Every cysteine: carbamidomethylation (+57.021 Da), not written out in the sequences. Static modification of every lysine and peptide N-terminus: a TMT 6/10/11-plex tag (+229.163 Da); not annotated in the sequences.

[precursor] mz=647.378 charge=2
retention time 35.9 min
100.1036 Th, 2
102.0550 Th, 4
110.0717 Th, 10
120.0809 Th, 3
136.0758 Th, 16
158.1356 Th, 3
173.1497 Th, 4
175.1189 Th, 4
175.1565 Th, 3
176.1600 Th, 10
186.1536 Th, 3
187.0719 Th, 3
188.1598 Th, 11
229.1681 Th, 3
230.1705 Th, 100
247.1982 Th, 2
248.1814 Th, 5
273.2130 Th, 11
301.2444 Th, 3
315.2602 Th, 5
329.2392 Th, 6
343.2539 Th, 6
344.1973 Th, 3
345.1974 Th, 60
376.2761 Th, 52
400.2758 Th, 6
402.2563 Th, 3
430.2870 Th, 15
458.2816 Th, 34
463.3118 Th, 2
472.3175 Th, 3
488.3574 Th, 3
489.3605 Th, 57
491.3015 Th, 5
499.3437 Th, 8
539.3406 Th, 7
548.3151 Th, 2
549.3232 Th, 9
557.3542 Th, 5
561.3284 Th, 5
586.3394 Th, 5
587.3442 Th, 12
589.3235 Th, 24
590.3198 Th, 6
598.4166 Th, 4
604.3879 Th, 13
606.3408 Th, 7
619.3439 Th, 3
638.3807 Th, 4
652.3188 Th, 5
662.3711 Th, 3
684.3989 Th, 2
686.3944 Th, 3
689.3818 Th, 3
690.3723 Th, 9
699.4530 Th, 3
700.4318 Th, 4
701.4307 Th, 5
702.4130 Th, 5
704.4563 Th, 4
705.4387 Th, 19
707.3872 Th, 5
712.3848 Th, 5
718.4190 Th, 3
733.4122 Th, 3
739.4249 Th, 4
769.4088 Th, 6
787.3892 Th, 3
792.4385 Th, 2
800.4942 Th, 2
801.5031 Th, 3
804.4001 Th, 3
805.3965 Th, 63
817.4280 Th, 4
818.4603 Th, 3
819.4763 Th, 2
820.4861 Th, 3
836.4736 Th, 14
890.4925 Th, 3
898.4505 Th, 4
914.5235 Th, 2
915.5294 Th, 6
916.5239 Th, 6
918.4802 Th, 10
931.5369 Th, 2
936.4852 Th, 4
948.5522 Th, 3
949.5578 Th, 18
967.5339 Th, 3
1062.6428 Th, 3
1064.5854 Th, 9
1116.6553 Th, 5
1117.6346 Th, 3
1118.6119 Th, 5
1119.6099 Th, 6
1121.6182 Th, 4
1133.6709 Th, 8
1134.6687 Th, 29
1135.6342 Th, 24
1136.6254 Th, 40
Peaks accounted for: 376.2761 -> y1 +K, 489.3605 -> y2 +L, 604.3879 -> y3 +D, 705.4387 -> y4 +T, 836.4736 -> y5 +M, 949.5578 -> y6 +L, 345.1974 -> b1 +D, 458.2816 -> b2 +L, 589.3235 -> b3 +M, 690.3723 -> b4 +T, 805.3965 -> b5 +D, 918.4802 -> b6 +L, 818.4603 -> y5-H2O, 787.3892 -> b5-H2O, 430.2870 -> a2, 561.3284 -> a3, 662.3711 -> a4, 890.4925 -> a6, 230.1705 -> whole tag
Proposed peptide: DLMTDLK [0.99]
Modified residues: only the fixed ones; Intensity explained: 52%; Protein: Annexin A6 (ANXA6, P08133); Position in protein: 412-418; Residues whose order the peaks leave open: none

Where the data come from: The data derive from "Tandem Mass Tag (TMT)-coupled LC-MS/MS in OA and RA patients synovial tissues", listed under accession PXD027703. Sample species: Homo sapiens. Recorded for this sample: run type: fraction series; material: synovial tissue; mixed groups: rheumatoid arthritis pools and osteoarthritis pools; extract: high pH reversed-phase peptide fraction. The proteins had been digested by trypsin. MS/MS on Q Exactive, fragmentation by HCD.